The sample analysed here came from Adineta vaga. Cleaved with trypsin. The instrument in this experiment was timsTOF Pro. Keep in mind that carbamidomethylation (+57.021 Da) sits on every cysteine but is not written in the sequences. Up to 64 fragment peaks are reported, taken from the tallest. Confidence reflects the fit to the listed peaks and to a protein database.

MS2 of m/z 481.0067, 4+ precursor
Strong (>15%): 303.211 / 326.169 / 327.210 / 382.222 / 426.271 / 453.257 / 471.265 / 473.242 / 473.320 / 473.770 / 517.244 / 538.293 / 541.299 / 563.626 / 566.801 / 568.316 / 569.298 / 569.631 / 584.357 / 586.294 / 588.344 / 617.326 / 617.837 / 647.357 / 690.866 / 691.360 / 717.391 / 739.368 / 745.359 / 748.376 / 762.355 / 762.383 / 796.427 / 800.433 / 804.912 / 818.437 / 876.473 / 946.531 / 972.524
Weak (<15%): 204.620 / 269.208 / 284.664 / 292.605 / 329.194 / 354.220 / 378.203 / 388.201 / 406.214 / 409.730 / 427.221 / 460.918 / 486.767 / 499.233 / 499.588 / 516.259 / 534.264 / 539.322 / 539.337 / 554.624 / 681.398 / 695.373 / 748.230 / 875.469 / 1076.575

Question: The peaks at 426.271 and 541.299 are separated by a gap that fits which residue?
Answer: The difference is 115.028, which corresponds to aspartate (D), residue mass 115.027.

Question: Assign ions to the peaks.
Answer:
303.211  y2
473.320  y4
588.344  y5
717.391  y6
818.437  y7
946.531  y8
473.770  y8++
538.293  y9++
566.801  y10++
378.203  y10+++
617.326  y11++
690.866  y12++
748.376  y13++
804.912  y14++
569.298  y15+++
426.271  b4
541.299  b5
800.433  y7-H2O
739.368  y13-H2O++
326.169  int. PID
473.242  int. PIDF
569.631  y15+++ iso1

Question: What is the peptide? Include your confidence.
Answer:
1) SKPIDFTGEKTEDGLKR: 99%